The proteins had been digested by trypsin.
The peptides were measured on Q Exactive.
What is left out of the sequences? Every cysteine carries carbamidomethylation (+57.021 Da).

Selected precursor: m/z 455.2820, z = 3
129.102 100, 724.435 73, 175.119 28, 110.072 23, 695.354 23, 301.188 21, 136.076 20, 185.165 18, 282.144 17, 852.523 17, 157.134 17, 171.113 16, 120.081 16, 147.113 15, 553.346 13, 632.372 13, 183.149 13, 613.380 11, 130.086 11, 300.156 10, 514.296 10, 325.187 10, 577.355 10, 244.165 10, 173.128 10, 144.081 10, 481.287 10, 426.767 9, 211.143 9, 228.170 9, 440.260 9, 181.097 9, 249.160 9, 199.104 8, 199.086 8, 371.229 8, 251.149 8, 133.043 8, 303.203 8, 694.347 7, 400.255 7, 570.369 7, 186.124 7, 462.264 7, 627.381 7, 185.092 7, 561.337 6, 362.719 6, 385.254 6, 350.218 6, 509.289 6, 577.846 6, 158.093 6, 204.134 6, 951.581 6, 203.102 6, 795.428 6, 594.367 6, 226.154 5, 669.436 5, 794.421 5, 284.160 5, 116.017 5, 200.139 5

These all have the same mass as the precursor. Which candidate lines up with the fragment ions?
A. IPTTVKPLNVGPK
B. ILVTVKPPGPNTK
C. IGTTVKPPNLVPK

The answer is A. Matched b and y ions: 13 for A, 1 for B and 4 for C.

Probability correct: 99%
Annotation: 129.102 is y1-H2O, 130.086 is y1-NH3, 147.113 is y1, 183.149 is a2, 211.143 is b2, 226.154 is y2-H2O, 244.165 is y2, 282.144 is internal PTT-H2O, 284.160 is y3-NH3, 300.156 is internal PTT, 301.188 is y3, 325.187 is internal PLN, 362.719 is y7^2, 400.255 is y4, 426.767 is y8^2, 514.296 is y5, 577.355 is y11^2, 627.381 is y6, 724.435 is y7, 852.523 is y8, 951.581 is y9